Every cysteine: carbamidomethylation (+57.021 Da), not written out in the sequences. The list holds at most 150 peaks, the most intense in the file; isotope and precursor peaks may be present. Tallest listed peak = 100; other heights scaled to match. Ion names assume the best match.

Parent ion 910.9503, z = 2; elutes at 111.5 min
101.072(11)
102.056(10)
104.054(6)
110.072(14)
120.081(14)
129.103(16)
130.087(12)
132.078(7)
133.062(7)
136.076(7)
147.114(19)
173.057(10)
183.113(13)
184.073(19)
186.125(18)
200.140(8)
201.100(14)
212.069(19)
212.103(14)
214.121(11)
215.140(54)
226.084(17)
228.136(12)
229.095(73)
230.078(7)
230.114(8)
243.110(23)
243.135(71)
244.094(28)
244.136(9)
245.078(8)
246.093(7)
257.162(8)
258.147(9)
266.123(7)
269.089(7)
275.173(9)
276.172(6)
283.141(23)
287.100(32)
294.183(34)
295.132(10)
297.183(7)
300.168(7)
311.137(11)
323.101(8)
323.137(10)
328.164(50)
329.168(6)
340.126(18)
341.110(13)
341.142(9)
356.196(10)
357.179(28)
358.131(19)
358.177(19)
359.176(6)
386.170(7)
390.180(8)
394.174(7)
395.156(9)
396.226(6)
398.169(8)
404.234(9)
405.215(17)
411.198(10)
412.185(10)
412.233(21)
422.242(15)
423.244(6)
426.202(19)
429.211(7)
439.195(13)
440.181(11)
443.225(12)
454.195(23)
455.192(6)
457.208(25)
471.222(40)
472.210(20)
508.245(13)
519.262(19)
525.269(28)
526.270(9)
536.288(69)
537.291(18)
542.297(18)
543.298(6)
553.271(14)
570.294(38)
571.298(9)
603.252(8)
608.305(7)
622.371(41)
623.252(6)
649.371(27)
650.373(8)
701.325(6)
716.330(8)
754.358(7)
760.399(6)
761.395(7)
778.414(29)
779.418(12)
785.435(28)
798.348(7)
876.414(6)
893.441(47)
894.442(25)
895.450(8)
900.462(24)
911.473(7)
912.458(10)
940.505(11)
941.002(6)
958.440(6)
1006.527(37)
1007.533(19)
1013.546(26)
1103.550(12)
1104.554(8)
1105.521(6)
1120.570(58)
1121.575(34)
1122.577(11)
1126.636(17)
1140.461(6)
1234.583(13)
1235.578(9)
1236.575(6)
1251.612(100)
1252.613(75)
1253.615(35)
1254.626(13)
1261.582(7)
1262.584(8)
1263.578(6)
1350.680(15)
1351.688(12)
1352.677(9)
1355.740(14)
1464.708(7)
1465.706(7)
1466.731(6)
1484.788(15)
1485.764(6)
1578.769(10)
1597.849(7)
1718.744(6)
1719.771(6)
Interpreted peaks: 101.07 Q immonium; 102.06 E immonium; 104.05 M immonium; 120.08 F immonium; 129.10 y(1)-H2O; 130.09 y(1)-NH3; 147.11 y(1); 186.13 internal NV-CO; 200.14 internal NL-CO; 201.10 internal NN-CO; 214.12 internal NV; 215.14 a(2); 226.08 internal EN-H2O; 228.14 internal NL; 229.10 internal NN; 243.11 internal NQ; 243.14 b(2); 244.09 internal EN; 244.14 b(2) M+1; 245.08 internal DE; 246.09 internal MN; 276.17 y(2)-H2O; 294.18 y(2); 328.16 internal NNV; 329.17 internal NNV M+1; 356.20 internal INQ; 357.18 b(3); 359.18 internal MNL; 390.18 internal NQF; 404.23 y(3)-H2O; 405.22 y(3)-NH3; 422.24 y(3); 423.24 y(3) M+1; 443.23 a(4); 454.20 b(4)-NH3; 457.21 internal ENNV; 471.22 b(4); 472.21 internal NLDE; 519.26 y(4)-NH3; 536.29 y(4); 537.29 y(4) M+1; 542.30 a(5); 543.30 a(5) M+1; 570.29 b(5); 571.30 b(5) M+1; 649.37 y(5); 650.37 y(5) M+1; 760.40 y(6)-H2O; 778.41 y(6); 779.42 y(6) M+1; 798.35 b(7)-NH3; 876.41 y(7)-NH3; 893.44 y(7); 894.44 y(7) M+1; 895.45 y(7) M+2; 1006.53 y(8); 1007.53 y(8) M+1; 1103.55 y(9)-NH3; 1104.55 y(9)-NH3 M+1; 1120.57 y(9); 1121.58 y(9) M+1; 1122.58 y(9) M+2; 1234.58 y(10)-NH3; 1235.58 y(10)-NH3 M+1; 1236.58 y(10)-NH3 M+2; 1251.61 y(10); 1252.61 y(10) M+1; 1253.62 y(10) M+2; 1254.63 y(10) M+3; 1350.68 y(11); 1351.69 y(11) M+1; 1578.77 y(13)
Top hit: IENNVMNLDEINQFK [secure, 99%]
PTMs: none; Monoisotopic mass: 1819.8774 Da; Share of listed intensity explained: 64%; Bond coverage: 13 of 14; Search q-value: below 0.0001; From protein: Mitochondrial 54S ribosomal protein YmL11 (CAALFM_C404820CA, Q5A693); Neutral mass: 1819.886 Da; Order taken from the database: I1-E2

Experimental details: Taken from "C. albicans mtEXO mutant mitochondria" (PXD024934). Sample organism: Candida albicans. Proteolysis was carried out with trypsin. Spectra were acquired by HCD fragmentation; the instrument was LTQ Orbitrap Elite.